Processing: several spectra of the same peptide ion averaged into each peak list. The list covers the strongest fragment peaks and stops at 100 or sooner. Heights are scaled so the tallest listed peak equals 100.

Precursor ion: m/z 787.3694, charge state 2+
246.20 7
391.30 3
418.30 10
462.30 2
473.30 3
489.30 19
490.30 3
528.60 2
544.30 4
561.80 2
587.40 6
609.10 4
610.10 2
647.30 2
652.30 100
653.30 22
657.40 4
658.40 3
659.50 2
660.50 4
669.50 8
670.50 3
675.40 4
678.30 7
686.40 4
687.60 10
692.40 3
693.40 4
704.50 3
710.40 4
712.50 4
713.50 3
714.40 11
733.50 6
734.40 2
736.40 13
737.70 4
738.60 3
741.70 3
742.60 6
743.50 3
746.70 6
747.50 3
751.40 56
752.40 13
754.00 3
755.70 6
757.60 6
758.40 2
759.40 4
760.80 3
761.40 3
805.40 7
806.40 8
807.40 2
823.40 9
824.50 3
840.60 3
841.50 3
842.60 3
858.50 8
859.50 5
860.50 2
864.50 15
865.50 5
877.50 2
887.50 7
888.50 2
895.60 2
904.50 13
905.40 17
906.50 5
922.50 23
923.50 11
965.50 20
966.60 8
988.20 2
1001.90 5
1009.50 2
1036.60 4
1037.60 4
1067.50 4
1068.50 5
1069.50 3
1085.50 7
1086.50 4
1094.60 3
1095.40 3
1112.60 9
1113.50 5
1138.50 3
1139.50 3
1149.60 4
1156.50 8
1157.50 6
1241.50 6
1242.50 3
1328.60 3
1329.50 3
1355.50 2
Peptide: AFNEM[Oxidation]TLVYAGDAR [0.99]
Mods: oxidation on M5 | Order taken from the database: A1-E4, G11-D12, A13-R14
Peak annotations: y2 at 246.20, y4 at 418.30, b4 at 462.30, y5 at 489.30, y5 M+1 at 490.30, y6 at 652.30, y6 M+1 at 653.30, b6-H2O at 692.40, b6 at 710.40, y7 at 751.40, y7 M+1 at 752.40, b7-H2O at 805.40, b7-NH3 at 806.40, b7-NH3 M+1 at 807.40, b7 at 823.40, b7 M+1 at 824.50, y8 at 864.50, y8 M+1 at 865.50, b8-H2O at 904.50, b8-NH3 at 905.40, b8-NH3 M+1 at 906.50, b8 at 922.50, b8 M+1 at 923.50, y9 at 965.50, y9 M+1 at 966.60, b9-H2O at 1067.50, b9-NH3 at 1068.50, b9-NH3 M+1 at 1069.50, b9 at 1085.50, b9 M+1 at 1086.50, y10-H2O at 1094.60, y10-H2O M+1 at 1095.40, y10 at 1112.60, y10 M+1 at 1113.50, b10-H2O at 1138.50, b10-NH3 at 1139.50, b10 at 1156.50, b10 M+1 at 1157.50, b12 at 1328.60, b12 M+1 at 1329.50

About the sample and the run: The origin of the sample is Escherichia coli. Note that fragmentation was by CID. MS2 resolution: low (0.5 m/z tolerance).